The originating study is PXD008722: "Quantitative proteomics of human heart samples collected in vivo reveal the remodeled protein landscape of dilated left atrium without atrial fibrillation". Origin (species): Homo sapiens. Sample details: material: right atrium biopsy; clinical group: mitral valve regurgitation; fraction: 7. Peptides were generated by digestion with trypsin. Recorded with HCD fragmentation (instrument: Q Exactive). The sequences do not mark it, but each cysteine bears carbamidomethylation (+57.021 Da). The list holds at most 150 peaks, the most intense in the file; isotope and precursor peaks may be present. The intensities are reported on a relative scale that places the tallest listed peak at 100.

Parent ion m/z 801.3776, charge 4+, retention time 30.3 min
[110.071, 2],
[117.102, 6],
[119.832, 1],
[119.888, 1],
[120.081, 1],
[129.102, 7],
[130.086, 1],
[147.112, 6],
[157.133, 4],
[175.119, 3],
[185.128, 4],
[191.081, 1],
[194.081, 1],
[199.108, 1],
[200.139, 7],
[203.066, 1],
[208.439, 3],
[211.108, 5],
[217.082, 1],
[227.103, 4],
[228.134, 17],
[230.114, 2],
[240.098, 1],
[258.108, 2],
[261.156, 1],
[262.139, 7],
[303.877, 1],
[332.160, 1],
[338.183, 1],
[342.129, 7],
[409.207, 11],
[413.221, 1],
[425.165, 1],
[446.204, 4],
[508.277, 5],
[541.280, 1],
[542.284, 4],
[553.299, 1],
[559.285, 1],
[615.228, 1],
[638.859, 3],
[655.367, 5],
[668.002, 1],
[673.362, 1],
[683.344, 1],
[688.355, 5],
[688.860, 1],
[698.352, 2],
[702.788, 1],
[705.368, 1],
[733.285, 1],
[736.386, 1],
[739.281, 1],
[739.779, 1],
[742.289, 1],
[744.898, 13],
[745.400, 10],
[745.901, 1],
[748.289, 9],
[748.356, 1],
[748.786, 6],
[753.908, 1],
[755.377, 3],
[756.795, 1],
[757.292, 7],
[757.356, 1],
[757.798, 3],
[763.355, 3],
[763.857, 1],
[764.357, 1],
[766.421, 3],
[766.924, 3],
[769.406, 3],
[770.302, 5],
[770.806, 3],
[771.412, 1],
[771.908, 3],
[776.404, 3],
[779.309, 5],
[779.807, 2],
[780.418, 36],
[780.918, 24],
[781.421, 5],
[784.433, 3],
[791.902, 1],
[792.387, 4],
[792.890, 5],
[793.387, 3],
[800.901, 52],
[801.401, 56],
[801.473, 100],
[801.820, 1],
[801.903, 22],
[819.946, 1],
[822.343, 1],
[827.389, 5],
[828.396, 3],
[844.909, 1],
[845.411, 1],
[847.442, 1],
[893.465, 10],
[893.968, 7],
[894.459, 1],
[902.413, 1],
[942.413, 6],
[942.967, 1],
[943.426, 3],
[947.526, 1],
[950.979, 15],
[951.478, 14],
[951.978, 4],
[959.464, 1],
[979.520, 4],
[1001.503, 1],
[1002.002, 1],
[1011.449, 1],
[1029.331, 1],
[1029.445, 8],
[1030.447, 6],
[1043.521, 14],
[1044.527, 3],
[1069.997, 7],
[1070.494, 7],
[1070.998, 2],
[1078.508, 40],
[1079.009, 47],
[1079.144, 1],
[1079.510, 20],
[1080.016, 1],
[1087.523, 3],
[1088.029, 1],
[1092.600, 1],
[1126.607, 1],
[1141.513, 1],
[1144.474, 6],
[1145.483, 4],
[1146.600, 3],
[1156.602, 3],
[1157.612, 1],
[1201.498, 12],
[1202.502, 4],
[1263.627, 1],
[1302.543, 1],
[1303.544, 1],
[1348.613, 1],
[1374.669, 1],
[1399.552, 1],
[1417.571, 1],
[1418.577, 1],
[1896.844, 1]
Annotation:
120.081 → imm. F
129.102 → y1-H2O
130.086 → y1-NH3
147.112 → y1
157.133 → a2
185.128 → b2
199.108 → internal-PE-CO
200.139 → internal-KA
203.066 → internal-DS
217.082 → internal-DT
227.103 → internal-PE
230.114 → internal-TQ
262.139 → y2
342.129 → internal-PED
409.207 → y3
508.277 → y4
615.228 → internal-PEDTGD
638.859 → b13++
668.002 → b20+++
698.352 → y5
736.386 → b15-NH3++
744.898 → b15++
745.400 → b15++ isotope
745.901 → b15++ 2nd isotope
766.421 → b8-H2O
771.412 → b16-H2O++
771.908 → b16-NH3++
780.418 → b16++
780.918 → b16++ isotope
781.421 → b16++ 2nd isotope
784.433 → b8
819.946 → b17-H2O++
822.343 → y14++
827.389 → y6
828.396 → y6 isotope
893.465 → b18++
893.968 → b18++ isotope
942.413 → y7
950.979 → b19++
951.478 → b19++ isotope
951.978 → b19++ 2nd isotope
1001.503 → b20++
1002.002 → b20++ isotope
1011.449 → y8-H2O
1029.445 → y8
1030.447 → y8 isotope
1078.508 → b22-H2O++
1079.009 → b22-H2O++ isotope
1079.510 → b22-H2O++ 2nd isotope
1080.016 → b22-H2O++ 3rd isotope
1087.523 → b22++
1088.029 → b22++ isotope
1144.474 → y9
1145.483 → y9 isotope
1201.498 → y10
1202.502 → y10 isotope
1302.543 → y11
1303.544 → y11 isotope
1399.552 → y12-H2O
1417.571 → y12
1418.577 → y12 isotope
Rank 1: AITQGNKAPARPAPDAPEDTGDSDEW[+3.9949]VFDK (prob. 90%)
Mods: oxidation to kynurenine on W26; Chemical formula: C137H208N38O51; Monoisotopic mass: 3201.4851 Da; Precursor error: -1.2 ppm; Share of listed intensity explained: 47%; Bond coverage: 17 of 29; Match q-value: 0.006; Protein: Myosin-binding protein C, cardiac-type (MYBPC3, Q14896); Position in protein: 686-715; Taxon: Homo sapiens; Order not shown by the fragments: A1-I2, T3-A8, P9-A13, P14-D15, P17-E18